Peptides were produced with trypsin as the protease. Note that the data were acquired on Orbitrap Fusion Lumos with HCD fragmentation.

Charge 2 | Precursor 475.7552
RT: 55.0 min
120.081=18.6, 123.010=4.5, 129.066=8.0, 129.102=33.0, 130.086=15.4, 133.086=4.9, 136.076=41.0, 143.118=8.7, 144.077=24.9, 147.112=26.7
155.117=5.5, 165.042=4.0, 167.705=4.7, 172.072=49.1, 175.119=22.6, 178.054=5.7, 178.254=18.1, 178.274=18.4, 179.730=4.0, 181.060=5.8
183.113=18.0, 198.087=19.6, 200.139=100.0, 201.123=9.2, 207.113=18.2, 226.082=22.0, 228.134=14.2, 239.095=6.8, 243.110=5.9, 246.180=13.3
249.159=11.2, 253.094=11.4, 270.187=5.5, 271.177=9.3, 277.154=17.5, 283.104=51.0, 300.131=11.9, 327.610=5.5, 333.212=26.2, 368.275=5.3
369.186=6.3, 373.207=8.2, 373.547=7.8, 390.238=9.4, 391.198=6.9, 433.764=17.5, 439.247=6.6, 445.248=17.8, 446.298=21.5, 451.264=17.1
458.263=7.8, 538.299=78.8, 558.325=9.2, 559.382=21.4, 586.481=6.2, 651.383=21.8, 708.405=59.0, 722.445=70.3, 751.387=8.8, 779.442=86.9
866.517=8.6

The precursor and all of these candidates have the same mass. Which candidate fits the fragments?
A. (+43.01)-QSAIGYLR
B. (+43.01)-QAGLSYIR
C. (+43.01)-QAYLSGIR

It's B: (+43.01)-QAGLSYIR. Number of matched b and y ions: 4 for A, 9 for B and 5 for C.

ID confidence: very likely, 85%
Assigned peaks: 175.119 (y(1)); 451.264 (y(3)); 538.299 (y(4)); 651.383 (y(5)); 708.405 (y(6)); 779.442 (y(7)); 172.072 (b(1)); 243.110 (b(2)); 300.131 (b(3)); 271.177 (y(2)-17); 226.082 (b(2)-17); 283.104 (b(3)-17); 144.077 (a(1)); 129.066 (int. AG); 183.113 (int. LS-18); 201.123 (int. LS); 249.159 (int. YI-28); 277.154 (int. YI); 136.076 (Imm-Y)